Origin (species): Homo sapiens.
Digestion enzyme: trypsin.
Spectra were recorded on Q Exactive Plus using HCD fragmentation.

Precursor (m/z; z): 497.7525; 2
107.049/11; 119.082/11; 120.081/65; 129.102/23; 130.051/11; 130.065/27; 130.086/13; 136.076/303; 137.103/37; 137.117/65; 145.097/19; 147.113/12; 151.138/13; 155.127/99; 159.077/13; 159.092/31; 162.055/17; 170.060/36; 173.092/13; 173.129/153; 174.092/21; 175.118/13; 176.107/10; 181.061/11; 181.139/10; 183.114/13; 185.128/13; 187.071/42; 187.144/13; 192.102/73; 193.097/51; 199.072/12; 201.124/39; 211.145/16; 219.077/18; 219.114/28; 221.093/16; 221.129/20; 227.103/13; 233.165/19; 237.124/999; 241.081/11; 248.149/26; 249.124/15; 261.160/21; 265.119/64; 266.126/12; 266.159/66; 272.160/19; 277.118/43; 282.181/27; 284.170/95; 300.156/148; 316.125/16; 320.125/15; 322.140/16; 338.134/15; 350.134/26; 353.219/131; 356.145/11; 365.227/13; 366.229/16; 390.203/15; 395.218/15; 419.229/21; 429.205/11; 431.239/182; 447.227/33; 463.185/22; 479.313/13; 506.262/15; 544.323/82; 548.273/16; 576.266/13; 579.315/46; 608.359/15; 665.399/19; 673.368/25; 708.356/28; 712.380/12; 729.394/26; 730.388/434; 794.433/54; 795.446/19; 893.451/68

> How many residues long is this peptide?
8 residues in total.

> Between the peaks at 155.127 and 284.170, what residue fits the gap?
The gap equals 129.043 and corresponds to glutamate (E), which has a residue mass of 129.043.

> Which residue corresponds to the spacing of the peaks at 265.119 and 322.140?
Delta = 57.021; match: glycine (G) (residue mass 57.021).

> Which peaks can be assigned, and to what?
120.081: imm(F) | 136.076: imm(Y) | 137.117: y_1-H2O | 155.127: y_1 | 159.077: internal GE-CO | 187.071: internal GE | 193.097: internal YG-CO | 221.093: internal YG | 233.165: internal IF-CO | 237.124: a_2 | 249.124: internal FE-CO | 261.160: internal IF | 265.119: b_2 | 266.159: y_2-H2O | 277.118: internal FE | 284.170: y_2 | 300.156: internal GEI | 322.140: b_3 | 350.134: internal YGE | 390.203: internal EIF | 431.239: y_3 | 447.227: y_7++ | 544.323: y_4 | 673.368: y_5 | 712.380: y_6-H2O | 730.388: y_6 | 893.451: y_7

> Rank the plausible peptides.
  TYGEIFEK[Label:13C(6)15N(2)] (0.99)

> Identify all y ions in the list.
y1, y2, y3, y4, y5, y6 and y7.